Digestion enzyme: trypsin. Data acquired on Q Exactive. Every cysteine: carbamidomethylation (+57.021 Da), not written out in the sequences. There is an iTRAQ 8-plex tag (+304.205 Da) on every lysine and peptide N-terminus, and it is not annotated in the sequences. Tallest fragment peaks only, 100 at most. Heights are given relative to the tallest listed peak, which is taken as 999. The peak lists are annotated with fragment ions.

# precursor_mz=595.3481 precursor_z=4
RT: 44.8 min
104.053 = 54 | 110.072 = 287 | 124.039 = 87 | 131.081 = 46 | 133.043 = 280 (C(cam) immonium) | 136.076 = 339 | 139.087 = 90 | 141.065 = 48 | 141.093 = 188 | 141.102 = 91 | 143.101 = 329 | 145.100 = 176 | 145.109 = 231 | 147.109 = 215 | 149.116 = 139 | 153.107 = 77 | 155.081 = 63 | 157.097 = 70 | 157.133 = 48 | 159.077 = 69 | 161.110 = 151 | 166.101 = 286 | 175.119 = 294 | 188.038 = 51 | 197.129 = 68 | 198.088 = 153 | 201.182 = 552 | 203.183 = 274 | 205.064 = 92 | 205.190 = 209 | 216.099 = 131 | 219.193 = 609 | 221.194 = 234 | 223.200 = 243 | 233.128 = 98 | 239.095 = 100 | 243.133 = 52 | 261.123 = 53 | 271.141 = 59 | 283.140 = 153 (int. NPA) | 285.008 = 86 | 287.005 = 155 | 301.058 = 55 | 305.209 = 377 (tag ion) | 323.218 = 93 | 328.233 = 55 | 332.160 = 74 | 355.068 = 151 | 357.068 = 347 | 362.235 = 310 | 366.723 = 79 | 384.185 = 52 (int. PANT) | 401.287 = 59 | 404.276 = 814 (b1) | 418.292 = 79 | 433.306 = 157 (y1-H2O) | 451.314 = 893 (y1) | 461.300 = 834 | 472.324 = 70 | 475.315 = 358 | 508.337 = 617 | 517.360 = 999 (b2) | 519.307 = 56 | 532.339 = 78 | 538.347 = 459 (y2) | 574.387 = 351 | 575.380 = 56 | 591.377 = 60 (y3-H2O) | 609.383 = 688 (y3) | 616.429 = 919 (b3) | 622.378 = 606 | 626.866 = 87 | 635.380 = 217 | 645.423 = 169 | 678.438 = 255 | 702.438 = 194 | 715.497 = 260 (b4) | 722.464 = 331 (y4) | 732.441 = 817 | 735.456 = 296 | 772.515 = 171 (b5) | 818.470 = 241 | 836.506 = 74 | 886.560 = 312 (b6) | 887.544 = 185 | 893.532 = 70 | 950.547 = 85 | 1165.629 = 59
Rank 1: VLVVGNPANTNCLIASK
How sure: 99%
Molecular formula: C90[13C]14H180N28[15N]2O30S; Monoisotopic mass: 2377.3613 Da; Explained intensity: 34%; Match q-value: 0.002; Protein: Malate dehydrogenase (MDH, B2LRS9); Position in protein: 126-142; Precursor neutral mass: 2377.363 Da; Order not fixed by the main ion series: P7-L13
Probably mixed in: VAFITGGGTGLGK, 3+, precursor 596.02. Ions: b2 475.32; y2 508.34; b3 622.38; y4 678.44; b5 836.51; b6 893.53; y8 950.55